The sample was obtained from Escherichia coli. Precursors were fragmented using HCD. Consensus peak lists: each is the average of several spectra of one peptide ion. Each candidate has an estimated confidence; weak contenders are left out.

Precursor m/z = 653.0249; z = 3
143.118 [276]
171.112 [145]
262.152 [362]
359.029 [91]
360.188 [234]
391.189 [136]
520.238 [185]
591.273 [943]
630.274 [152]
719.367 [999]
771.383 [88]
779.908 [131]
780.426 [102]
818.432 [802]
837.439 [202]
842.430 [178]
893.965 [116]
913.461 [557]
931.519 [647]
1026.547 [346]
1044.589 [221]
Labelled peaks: y2+ (262.15) | y3+ (391.19) | y4+ (520.24) | y5+ (591.27) | y6+ (719.37) | y6++ (360.19) | y7+ (818.43) | y8+ (931.52) | y9+ (1044.59) | y14++ (779.91) | y15++ (837.44) | y16++ (893.97) | b2+ (171.11) | b7+ (771.38) | b8+ (842.43) | b9+ (913.46) | b10+ (1026.55) | a2+ (143.12)
Putative peptide: GLIDKDEAAILVKAEESR [very high]
Modified residues: none
Molecular formula: C84H145N23O30
Monoisotopic mass: 1956.0528 Da
Explained intensity: 95%
Bonds covered: 13 of 17
Residues the ladder does not order: G1-L2, K5-E7, S17-R18